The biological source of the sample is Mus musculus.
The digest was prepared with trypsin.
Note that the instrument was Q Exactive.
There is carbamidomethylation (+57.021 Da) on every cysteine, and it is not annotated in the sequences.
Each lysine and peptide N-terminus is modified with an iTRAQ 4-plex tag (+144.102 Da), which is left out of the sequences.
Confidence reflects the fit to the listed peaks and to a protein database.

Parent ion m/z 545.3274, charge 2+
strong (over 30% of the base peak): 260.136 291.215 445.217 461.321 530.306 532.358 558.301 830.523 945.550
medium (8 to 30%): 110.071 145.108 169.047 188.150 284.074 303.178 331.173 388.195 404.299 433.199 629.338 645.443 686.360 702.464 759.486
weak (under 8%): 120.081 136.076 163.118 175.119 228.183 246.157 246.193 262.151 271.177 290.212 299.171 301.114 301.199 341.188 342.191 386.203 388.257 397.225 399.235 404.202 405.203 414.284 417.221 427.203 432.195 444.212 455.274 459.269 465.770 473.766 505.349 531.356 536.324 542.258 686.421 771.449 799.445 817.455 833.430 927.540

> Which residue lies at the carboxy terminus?
Lysine, i.e. K.

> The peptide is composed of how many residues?
Length: 9 residues.

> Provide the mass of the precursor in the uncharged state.
That works out to 1088.640 Da: (m/z − 1.00728) × 2.

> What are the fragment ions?
145.108 is tag ion, 260.136 is b1, 291.215 is y1, 299.171 is int. AGGI, 303.178 is a2, 331.173 is b2, 388.195 is b3, 404.299 is y2, 417.221 is a4, 427.203 is b4-H2O, 445.217 is b4, 461.321 is y3, 530.306 is a5, 532.358 is y4, 536.324 is parent-H2O++, 558.301 is b5, 629.338 is b6, 645.443 is y5, 686.360 is b7, 702.464 is y6, 759.486 is y7, 771.449 is a8, 799.445 is b8, 830.523 is y8

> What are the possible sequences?
DAGGIAGLK
Match confidence: 0.99
Alternative assignments: n/a

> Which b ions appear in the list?
b1, b2, b3, b4, b5, b6, b7 and b8.

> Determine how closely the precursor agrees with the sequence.
The mass error is -2.8 ppm, as the calculated m/z is 545.3289.

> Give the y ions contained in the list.
y1, y2, y3, y4, y5, y6, y7 and y8.